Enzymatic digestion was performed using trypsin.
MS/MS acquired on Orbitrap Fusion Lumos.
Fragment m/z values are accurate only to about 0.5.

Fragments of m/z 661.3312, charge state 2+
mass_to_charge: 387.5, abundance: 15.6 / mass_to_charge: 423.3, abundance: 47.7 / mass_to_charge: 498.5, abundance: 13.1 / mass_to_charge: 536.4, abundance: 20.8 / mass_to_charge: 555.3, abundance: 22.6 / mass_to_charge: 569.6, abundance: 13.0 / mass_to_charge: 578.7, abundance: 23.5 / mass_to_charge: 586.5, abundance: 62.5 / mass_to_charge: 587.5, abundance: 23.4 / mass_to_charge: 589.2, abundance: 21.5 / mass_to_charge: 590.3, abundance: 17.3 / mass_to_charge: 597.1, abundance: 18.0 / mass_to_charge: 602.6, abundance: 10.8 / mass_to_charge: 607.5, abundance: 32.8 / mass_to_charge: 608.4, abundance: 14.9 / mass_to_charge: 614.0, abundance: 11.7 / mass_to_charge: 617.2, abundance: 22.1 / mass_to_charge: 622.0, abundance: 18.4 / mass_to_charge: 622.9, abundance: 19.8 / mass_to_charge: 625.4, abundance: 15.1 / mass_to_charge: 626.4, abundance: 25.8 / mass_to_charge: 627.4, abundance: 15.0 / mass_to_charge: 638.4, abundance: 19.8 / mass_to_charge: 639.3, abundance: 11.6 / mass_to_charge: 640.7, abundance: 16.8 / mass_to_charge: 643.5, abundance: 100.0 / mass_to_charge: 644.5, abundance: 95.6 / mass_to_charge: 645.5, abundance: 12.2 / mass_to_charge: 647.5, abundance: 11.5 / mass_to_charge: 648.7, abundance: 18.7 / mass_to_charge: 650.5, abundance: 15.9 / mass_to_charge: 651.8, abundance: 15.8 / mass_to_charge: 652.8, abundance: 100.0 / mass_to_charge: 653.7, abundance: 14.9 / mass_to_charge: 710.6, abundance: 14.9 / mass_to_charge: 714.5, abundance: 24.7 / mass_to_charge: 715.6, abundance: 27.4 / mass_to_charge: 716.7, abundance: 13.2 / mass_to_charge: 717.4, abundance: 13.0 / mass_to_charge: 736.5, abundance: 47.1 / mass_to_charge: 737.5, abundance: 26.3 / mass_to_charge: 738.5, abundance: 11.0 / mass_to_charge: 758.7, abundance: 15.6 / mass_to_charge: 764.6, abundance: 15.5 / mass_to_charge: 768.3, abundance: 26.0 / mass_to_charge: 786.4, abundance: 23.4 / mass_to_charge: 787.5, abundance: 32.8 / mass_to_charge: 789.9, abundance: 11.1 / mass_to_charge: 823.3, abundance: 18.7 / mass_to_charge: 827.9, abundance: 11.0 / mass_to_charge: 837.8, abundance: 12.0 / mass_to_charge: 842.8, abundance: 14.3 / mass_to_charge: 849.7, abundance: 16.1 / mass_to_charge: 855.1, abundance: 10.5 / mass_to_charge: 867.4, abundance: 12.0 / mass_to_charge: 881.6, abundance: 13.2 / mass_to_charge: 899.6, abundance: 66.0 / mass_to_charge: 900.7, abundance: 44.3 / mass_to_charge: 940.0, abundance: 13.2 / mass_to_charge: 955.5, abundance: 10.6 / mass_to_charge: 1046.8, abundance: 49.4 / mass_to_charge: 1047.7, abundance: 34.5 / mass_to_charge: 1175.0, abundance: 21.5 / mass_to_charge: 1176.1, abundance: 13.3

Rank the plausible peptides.
TLEEIEALFQE
Conf.: 0.99

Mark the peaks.
652.8: precursor-H2O^2
899.6: b8
586.5: b5
1046.8: b9
423.3: y3
736.5: y6
900.7: b8 iso1
1047.7: b9 iso1
607.5: y5
715.6: b6
737.5: y6 iso1
587.5: b5 iso1
786.4: b7
536.4: y4
849.7: y7
608.4: y5 iso1
881.6: b8-H2O
716.7: b6 iso1

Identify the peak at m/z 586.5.
The ion at m/z 586.5 is b5, corresponding to the first 5 residues (TLEEI), charge 1+.

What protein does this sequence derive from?
Uncharacterized protein ERD6-2 (ERD6-2, D8R1I6), residues 476 to 486; it is shared, with other genes numbering 1.